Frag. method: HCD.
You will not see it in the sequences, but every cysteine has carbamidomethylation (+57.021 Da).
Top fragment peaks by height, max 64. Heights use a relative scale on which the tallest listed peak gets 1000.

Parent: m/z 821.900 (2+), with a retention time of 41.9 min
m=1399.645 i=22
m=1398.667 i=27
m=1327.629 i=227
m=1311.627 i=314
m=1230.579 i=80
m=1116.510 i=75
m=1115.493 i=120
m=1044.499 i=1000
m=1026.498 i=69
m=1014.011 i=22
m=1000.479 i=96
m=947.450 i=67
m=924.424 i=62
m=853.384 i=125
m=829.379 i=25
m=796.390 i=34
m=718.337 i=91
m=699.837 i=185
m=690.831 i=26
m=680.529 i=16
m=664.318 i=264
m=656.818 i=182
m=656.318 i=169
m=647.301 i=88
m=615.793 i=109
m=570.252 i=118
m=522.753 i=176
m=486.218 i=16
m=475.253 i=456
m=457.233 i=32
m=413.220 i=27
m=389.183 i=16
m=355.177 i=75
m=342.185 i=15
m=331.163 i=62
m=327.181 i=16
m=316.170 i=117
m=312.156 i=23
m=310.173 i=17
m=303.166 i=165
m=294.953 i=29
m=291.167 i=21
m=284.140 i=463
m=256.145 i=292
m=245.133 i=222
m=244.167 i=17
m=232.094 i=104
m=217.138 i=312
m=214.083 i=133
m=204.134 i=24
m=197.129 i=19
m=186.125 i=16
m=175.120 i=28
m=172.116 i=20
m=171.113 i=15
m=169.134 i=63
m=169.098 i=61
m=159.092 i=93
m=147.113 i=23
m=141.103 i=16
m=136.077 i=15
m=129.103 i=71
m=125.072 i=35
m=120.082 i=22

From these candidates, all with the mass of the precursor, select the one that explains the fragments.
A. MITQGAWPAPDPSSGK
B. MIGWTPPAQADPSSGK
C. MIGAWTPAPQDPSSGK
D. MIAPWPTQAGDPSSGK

D
How many b and y ions match? 7 for A, 7 for B, 8 for C and 18 for D.

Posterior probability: 99%
Fragment matches:
y11: 1044.499
PW internal: 284.140
y5: 475.253
a2: 217.138
PW-28 internal: 256.145
y13^2+: 664.318
y13: 1327.629
b2: 245.133
y14^2+: 699.837
y11^2+: 522.753
SSG-18 internal: 214.083
PTQAGD internal: 570.252
b3: 316.170
y12^2+: 615.793
SSG internal: 232.094
imm(W): 159.092
y8: 718.337
y7: 647.301
y12: 1230.579
APW internal: 355.177
y1-18: 129.103
y10: 947.450
AP internal: 169.098
y14: 1398.667
b4: 413.220
y14-18^2+: 690.831
y9-17: 829.379
y2: 204.134
y1: 147.113
y3: 291.167
y2-18: 186.125
AP-28 internal: 141.103